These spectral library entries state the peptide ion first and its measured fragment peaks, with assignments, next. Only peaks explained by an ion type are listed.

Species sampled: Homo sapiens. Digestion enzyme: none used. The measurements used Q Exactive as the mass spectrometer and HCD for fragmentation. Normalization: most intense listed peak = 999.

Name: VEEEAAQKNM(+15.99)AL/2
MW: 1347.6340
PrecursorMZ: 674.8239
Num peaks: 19
102.055 171 Imm-E
132.103 391 y1
201.124 705 a2
203.140 88 y2
229.118 999 b2
358.164 317 b3
464.219 102 y4
487.212 102 b4
573.765 230 b10^2
592.314 380 y5
642.832 275 precursor-CH4SO^2
703.346 108 y6-NH3
720.379 250 y6
791.401 521 y7
862.454 356 y8
991.490 109 y9
999.482 96 b9
1103.515 90 y10-NH3
1120.538 225 y10
Conf.: high, 99%